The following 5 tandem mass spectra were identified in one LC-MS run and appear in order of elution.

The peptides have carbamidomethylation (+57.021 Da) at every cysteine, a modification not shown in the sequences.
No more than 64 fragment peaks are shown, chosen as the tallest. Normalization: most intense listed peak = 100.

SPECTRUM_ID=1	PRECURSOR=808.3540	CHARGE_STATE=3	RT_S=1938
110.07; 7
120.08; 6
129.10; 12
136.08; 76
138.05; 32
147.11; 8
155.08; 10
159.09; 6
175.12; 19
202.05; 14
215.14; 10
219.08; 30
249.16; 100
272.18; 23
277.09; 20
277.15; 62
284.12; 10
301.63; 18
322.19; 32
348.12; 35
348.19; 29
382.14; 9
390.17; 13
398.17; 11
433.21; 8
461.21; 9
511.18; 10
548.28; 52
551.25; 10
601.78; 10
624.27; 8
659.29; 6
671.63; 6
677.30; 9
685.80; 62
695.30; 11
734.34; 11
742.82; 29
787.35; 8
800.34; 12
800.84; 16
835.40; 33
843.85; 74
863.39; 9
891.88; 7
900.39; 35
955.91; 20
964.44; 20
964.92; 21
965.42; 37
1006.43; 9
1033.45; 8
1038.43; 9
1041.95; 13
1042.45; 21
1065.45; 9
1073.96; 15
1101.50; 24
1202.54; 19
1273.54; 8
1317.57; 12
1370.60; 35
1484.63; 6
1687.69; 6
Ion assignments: 175.12 (y1), 322.19 (y2), 548.28 (y4), 734.34 (y6), 835.40 (y7), 964.44 (y8), 1101.50 (y9), 551.25 (y9^2), 1273.54 (y11), 1370.60 (y12), 685.80 (y12^2), 1484.63 (y13), 742.82 (y13^2), 800.34 (y14^2), 843.85 (y15^2), 900.39 (y16^2), 964.92 (y17^2), 1038.43 (y18^2), 1073.96 (y19^2), 277.15 (b2), 348.19 (b3), 624.27 (b5), 891.88 (y16-17^2), 955.91 (y17-18^2), 1006.43 (y18-64^2), 1041.95 (y19-64^2), 1065.45 (y19-17^2), 249.16 (a2), 155.08 (int. PG), 219.08 (int. AM[Oxidation]), 277.09 (int. M[Oxidation]E), 284.12 (int. GEP), 348.12 (int. AM[Oxidation]E), 382.14 (int. YAM[Oxidation]), 390.17 (int. M[Oxidation]EI), 461.21 (int. AM[Oxidation]EI), 511.18 (int. YAM[Oxidation]E), 110.07 (imm. H), 120.08 (imm. F), 136.08 (imm. Y), 800.84 (y14^2 iso1), 965.42 (y17^2 iso1), 1042.45 (y19-64^2 iso1)
Hits:
1. IYAM[Oxidation]EISDNPGDHETGEPEFR (99%)
Share of listed intensity explained: 81%
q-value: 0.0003
Order not shown by the fragments: I1-Y2, G11-D12, G16-E17, P18-E19

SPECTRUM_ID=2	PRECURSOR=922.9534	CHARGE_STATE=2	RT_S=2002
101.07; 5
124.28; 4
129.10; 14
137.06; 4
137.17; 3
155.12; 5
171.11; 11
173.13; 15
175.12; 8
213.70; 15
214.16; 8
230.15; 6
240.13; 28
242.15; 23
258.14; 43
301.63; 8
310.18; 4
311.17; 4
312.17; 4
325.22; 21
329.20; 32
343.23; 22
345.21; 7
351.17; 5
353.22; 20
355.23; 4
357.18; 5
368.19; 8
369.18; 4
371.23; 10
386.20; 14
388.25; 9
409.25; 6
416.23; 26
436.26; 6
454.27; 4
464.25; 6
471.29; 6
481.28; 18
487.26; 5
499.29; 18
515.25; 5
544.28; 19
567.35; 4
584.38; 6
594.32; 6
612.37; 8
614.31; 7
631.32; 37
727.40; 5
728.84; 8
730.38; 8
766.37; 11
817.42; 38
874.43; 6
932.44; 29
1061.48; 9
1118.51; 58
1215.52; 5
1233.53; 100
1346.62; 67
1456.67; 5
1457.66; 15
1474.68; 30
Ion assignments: 175.12 (y1), 329.20 (y3), 416.23 (y4), 487.26 (y5), 544.28 (y6), 631.32 (y7), 730.38 (y8), 817.42 (y9), 932.44 (y10), 1061.48 (y11), 1118.51 (y12), 1233.53 (y13), 1346.62 (y14), 1474.68 (y15), 171.11 (b2), 258.14 (b3), 371.23 (b4), 499.29 (b5), 612.37 (b6), 727.40 (b7), 312.17 (y3-17), 1215.52 (y13-18), 1456.67 (y15-18), 1457.66 (y15-17), 728.84 (y15-18^2), 240.13 (b3-18), 353.22 (b4-18), 481.28 (b5-18), 230.15 (a3), 343.23 (a4), 471.29 (a5), 584.38 (a6), 214.16 (int. IQ-28), 242.15 (int. IQ), 355.23 (int. IQI), 357.18 (int. QID), 386.20 (int. GSIQ), 101.07 (imm. Q)
Hits:
1. LGSIQIDGEDSVSGASPGR (99%)
Share of listed intensity explained: 80%
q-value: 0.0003
Order not shown by the fragments: L1-G2, P17-G18

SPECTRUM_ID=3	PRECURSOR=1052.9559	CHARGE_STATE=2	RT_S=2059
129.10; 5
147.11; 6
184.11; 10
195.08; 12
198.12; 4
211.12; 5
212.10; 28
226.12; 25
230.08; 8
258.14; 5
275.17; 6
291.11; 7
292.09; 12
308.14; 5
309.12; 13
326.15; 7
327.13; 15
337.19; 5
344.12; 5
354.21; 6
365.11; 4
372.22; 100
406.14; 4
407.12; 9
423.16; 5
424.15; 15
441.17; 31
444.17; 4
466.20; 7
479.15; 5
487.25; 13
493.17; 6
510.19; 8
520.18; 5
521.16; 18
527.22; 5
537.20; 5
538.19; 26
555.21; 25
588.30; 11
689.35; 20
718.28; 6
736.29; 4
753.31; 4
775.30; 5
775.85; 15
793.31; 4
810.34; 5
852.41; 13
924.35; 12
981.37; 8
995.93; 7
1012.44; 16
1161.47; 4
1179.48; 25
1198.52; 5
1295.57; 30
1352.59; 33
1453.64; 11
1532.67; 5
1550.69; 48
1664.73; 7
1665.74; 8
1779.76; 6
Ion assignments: 147.11 (y1), 275.17 (y2), 372.22 (y3), 487.25 (y4), 588.30 (y5), 689.35 (y6), 852.41 (y7), 1012.44 (y8), 1198.52 (y9), 1295.57 (y10), 1352.59 (y11), 1453.64 (y12), 1550.69 (y13), 775.85 (y13^2), 1664.73 (y14), 1779.76 (y15), 995.93 (y17^2), 212.10 (b2), 326.15 (b3), 441.17 (b4), 555.21 (b5), 753.31 (b7), 810.34 (b8), 129.10 (y1-18), 258.14 (y2-17), 354.21 (y3-18), 1532.67 (y13-18), 195.08 (b2-17), 308.14 (b3-18), 309.12 (b3-17), 423.16 (b4-18), 424.15 (b4-17), 537.20 (b5-18), 538.19 (b5-17), 736.29 (b7-17), 793.31 (b8-17), 184.11 (a2), 527.22 (a5), 198.12 (int. PQ-28), 226.12 (int. PQ), 230.08 (int. ND), 327.13 (int. PND), 344.12 (int. NDN), 444.17 (int. PWC), 1665.74 (y14 iso1)
Hits:
1. NPNDNPTGPWCYTTDPQK (99%)
Share of listed intensity explained: 80%
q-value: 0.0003
Taxon: Xenopus laevis
Order not shown by the fragments: none

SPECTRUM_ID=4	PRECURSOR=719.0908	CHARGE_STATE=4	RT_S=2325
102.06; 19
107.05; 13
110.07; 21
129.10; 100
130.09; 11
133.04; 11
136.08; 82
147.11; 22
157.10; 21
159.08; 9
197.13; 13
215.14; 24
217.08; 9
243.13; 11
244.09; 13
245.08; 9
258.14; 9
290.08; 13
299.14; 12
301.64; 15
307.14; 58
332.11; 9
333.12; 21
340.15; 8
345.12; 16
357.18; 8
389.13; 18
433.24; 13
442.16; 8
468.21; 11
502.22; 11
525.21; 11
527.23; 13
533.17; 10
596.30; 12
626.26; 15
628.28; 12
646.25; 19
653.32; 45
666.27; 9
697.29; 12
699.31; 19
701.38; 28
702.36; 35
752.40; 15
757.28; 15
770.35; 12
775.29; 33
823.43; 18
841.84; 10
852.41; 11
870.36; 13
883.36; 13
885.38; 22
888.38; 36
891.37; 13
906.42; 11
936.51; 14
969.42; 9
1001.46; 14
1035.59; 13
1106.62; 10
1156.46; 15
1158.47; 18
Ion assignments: 147.11 (y1), 433.24 (y4), 596.30 (y5), 653.32 (y6), 752.40 (y7), 823.43 (y8), 936.51 (y9), 1035.59 (y10), 1106.62 (y11), 906.42 (y24^3), 157.10 (b2), 969.42 (b17^2), 130.09 (y1-17), 258.14 (y2-17), 129.10 (a2), 442.16 (int. YYD), 102.06 (imm. E), 110.07 (imm. H), 133.04 (imm. C(cam)), 136.08 (imm. Y)
Hits:
1. GVYYDKDCSAEDINHAVLAVGYGTQK (90%)
Share of listed intensity explained: 40%
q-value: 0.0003
Order not shown by the fragments: G1-V2, Y3-H15, G23-Q25

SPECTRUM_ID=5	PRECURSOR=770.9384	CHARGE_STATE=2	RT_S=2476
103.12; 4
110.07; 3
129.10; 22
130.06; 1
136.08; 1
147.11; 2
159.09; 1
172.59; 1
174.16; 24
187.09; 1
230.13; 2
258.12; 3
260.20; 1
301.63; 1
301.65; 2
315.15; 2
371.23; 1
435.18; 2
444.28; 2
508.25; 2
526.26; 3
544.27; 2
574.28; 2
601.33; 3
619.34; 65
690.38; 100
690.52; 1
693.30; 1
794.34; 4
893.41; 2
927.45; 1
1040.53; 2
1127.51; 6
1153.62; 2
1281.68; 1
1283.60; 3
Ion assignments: 147.11 (y1), 260.20 (y2), 927.45 (b8), 1040.53 (b9), 1153.62 (b10), 1281.68 (b11), 129.10 (y1-18), 371.23 (y3-17)
Hits:
1. ENLDRDIALIQLK (90%)
Share of listed intensity explained: 12%
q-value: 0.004
Order not shown by the fragments: E1-A8

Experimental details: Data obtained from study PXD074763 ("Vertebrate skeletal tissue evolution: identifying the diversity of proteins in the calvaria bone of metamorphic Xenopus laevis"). The origin of the sample is Xenopus laevis. Digestion protease: trypsin. Spectra were recorded on Q Exactive HF-X using HCD fragmentation.